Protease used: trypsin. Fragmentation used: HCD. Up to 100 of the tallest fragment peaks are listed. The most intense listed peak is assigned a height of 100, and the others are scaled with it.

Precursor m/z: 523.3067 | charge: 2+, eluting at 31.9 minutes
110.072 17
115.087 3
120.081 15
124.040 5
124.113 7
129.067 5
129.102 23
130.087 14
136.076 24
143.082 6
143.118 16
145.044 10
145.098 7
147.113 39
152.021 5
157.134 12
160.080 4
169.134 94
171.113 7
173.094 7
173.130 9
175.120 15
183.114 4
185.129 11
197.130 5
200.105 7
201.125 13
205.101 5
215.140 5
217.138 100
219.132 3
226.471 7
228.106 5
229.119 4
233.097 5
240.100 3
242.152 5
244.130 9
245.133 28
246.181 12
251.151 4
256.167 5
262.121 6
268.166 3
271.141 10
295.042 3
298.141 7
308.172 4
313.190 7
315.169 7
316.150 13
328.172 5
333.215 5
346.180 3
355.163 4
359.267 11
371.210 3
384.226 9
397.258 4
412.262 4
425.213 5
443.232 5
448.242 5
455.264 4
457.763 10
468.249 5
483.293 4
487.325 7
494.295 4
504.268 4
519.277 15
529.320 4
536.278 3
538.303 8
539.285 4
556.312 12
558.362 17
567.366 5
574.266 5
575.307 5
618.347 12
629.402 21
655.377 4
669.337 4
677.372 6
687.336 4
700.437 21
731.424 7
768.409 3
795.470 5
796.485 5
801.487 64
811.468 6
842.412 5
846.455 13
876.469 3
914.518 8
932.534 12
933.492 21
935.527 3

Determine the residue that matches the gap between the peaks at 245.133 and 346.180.
The gap is 101.047, which matches threonine (T), residue mass 101.048.

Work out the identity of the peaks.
{"217.138": "a2", "801.487": "y8", "147.113": "y1", "245.133": "b2", "129.102": "y1-H2O", "629.402": "y6", "700.437": "y7", "558.362": "y5", "130.087": "y1-NH3", "246.181": "y2", "932.534": "y9", "359.267": "y3", "271.141": "internal-AAQ", "457.763": "y9-H2O 2+", "384.226": "internal-AAQL", "244.130": "internal-TAA", "914.518": "y9-H2O", "315.169": "internal-TAAA", "313.190": "internal-AQL", "487.325": "y4", "328.172": "b3-H2O", "669.337": "b7-H2O", "346.180": "b3"}

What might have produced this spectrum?
- IMTAAAQLVK [99%]

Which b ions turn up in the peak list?
b2 and b3.